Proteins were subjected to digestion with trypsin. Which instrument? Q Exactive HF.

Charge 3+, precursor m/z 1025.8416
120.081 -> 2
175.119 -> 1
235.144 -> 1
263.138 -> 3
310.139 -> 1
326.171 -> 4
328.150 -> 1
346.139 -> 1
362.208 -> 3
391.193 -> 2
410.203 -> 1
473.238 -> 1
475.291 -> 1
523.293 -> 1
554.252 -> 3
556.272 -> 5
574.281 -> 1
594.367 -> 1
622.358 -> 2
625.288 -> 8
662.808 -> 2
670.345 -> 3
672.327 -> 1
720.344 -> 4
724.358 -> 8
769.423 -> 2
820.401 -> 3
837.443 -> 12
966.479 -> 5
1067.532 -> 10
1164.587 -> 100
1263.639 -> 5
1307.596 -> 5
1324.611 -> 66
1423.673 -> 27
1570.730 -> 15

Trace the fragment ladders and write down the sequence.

A neutral mass of 3074.503 Da follows from the precursor at m/z 1025.8416 with charge 3+.

y ladder as read from the C-terminus, with water plus a proton (19.018) as the base:
y1 175.119: +156.101 = R
y3 391.193: +216.074 = a mass that would fit D + T, or E + S
y4 554.252: +163.059 = Y
y5 625.288: +71.036 = A
y6 724.358: +99.070 = V
y7 837.443: +113.085 = L/I
y8 966.479: +129.036 = E
y9 1067.532: +101.053 = T
y10 1164.587: +97.055 = P
y11 1324.611: +160.024 = C(+57.02)
y12 1423.673: +99.062 = V
y13 1570.730: +147.057 = F
Remaining mass between the last y ion and MH+: 1504.78 = a stretch of undetermined residues

b series | from N-terminus | start H+ (1.007):
b2 263.138: +262.131 = a mass that would fit V + Y
b3 362.208: +99.070 = V
b4 475.291: +113.083 = L/I
b5 622.358: +147.067 = F
b6 769.423: +147.065 = F

Joining the ladders at b 769.423 and y 1570.730: 736.36 = a stretch of undetermined residues

The steps fix [gap 262.131]VLFF[gap 736.36]FVC(+57.02)PTELVAY[gap 216.074]R, where a mass stands for residues that they leave open. Each L may be isoleucine.

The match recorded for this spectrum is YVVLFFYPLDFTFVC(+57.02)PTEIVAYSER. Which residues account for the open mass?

262.131: YV, 262.132 by calculation
736.36: YPLDFT, 736.343 by calculation
216.074: SE, 216.075 by calculation
Peptide mass: 3074.514 Da (calculated).

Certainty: secure, 99%
Explained peaks: F immonium 120.081, y1 175.119, a2 235.144, b2 263.138, int(PTE-H2O) 310.139, int(PLD) 326.171, int(PTE) 328.150, b3 362.208, y3 391.193, int(PLDF) 473.238, b4 475.291, y4 554.252, y10-NH3 2+ 574.281, b5 622.358, y5 625.288, y11 2+ 662.808, y6 724.358, b6 769.423, y7-NH3 820.401, y7 837.443, y8 966.479, y9 1067.532, y10 1164.587, y11-NH3 1307.596, y11 1324.611, y12 1423.673, y13 1570.730